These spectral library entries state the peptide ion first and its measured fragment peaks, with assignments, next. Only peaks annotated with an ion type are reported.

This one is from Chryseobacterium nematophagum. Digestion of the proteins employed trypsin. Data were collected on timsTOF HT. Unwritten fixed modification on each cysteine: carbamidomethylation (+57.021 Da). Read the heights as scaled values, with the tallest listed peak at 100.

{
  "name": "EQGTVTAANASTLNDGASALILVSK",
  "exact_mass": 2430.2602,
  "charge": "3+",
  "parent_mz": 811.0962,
  "moz": [333.209, 398.168, 446.296, 497.237, 515.251, 559.379, 594.337, 598.280, 669.321, 672.473, 740.361, 743.500, 758.364, 830.536, 872.414, 901.571, 925.429, 943.451, 958.596, 1012.477, 1030.477, 1073.621, 1113.519, 1187.667, 1300.745, 1401.798],
  "relInt": [16, 41, 44, 44, 22, 29, 17, 43, 28, 47, 24, 61, 59, 98, 34, 30, 26, 77, 46, 29, 19, 64, 31, 100, 20, 25],
  "assignment": ["y3", "b4-H2O", "y4", "b5-H2O", "b5", "y5", "y12++", "b6-H2O", "b7-H2O", "y6", "b8-H2O", "y7", "b8", "y8", "b9", "y9", "b10-H2O", "b10", "y10", "b11-H2O", "b11", "y11", "b12-H2O", "y12", "y13", "y14"]
}
Est. probability: 99%